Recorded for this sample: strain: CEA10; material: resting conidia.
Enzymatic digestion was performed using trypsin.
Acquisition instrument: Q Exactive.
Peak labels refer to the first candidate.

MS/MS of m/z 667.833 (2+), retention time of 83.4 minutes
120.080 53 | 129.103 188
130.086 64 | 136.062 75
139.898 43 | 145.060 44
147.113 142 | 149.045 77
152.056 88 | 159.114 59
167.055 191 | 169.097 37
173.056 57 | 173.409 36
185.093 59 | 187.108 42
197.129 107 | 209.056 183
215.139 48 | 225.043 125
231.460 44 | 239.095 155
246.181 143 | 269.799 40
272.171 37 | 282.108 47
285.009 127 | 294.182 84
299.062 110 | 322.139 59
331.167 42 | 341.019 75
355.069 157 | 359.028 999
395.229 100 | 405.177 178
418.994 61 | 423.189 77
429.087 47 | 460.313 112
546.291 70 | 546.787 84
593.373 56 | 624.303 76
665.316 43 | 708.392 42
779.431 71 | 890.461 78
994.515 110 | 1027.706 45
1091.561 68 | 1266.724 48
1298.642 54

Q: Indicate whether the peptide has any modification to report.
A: No, none.

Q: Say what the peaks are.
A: {"120.08": "Imm-F", "129.10": "y(1)-H2O", "130.09": "y(1)-NH3", "145.06": "a(2)", "147.11": "y(1)", "173.06": "b(2)", "294.18": "y(2)", "395.23": "y(3)", "546.29": "y(10)++", "708.39": "y(6)", "779.43": "y(7)", "890.46": "y(8)-NH3", "994.52": "y(9)"}

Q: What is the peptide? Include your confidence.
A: GDAPSQADVVTFK
Conf.: near certain

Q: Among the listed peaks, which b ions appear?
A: b2.